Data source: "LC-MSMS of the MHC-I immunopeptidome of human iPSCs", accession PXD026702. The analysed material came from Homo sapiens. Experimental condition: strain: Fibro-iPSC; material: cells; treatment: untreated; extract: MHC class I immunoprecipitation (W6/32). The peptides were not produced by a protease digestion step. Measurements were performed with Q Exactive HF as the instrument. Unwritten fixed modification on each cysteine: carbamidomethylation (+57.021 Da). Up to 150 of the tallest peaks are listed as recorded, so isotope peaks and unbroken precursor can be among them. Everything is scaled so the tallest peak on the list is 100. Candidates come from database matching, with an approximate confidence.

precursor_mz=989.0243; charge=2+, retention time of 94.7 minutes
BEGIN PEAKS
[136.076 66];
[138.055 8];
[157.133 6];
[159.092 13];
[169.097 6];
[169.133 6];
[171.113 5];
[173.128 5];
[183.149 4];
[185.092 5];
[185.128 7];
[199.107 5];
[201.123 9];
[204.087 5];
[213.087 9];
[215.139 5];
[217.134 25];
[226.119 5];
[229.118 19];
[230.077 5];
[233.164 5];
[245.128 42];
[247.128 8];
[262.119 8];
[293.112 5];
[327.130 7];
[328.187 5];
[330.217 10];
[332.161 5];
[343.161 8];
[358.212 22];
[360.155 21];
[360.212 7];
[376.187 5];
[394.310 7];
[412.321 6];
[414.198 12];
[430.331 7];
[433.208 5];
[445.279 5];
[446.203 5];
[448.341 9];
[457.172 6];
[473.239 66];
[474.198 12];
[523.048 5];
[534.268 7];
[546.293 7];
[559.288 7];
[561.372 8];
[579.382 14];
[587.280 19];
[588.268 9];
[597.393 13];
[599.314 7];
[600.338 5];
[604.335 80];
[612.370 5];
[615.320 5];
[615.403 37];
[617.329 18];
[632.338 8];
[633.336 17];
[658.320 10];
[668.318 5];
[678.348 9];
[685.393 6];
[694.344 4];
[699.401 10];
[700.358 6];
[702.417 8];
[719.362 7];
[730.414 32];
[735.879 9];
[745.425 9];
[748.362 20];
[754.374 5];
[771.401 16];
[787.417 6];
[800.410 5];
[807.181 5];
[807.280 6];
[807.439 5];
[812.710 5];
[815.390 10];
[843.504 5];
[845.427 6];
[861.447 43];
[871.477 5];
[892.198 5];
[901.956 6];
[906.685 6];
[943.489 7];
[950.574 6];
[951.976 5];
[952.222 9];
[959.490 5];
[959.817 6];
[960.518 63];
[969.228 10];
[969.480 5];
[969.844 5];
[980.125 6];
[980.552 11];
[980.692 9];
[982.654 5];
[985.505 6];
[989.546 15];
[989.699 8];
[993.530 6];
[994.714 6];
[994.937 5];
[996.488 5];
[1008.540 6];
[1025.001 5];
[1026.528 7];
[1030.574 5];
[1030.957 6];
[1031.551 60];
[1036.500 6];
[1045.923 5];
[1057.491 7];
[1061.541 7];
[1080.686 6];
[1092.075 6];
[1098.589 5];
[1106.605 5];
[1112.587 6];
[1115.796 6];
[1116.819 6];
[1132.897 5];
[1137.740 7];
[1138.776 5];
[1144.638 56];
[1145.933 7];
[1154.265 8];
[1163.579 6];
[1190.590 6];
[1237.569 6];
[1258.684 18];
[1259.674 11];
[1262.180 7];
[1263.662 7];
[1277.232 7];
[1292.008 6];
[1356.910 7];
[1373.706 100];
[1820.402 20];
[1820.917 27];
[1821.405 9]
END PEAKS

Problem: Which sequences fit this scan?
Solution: {"FNSGKVDIVAINDPFIDL": "99%"}

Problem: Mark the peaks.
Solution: y2 (247.128), y3 (360.212), y5 (604.335), y6 (719.362), b2 (262.119), b5 (534.268), b6 (633.336), b7 (748.362), b8 (861.447), b9 (960.518), b10 (1031.551), b11 (1144.638), b12 (1258.684), b13 (1373.706), b14++ (735.879), y2-H2O (229.118), y7-H2O (815.390), y10-H2O (1098.589), b6-H2O (615.320), b9-NH3 (943.489), b13-H2O++ (678.348), b15-H2O++ (800.410), int(NDP) (327.130), int(VDI) (328.187), int(IND) (343.161), int(PFI) (358.212), int(DPF) (360.155), int(FID) (376.187), int(AIND) (414.198), int(DPFI) (473.239), int(NDPF) (474.198)

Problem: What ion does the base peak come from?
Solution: The signal at m/z 1373.706 corresponds to b13, namely the first 13 residues (FNSGKVDIVAIND), charge 1+.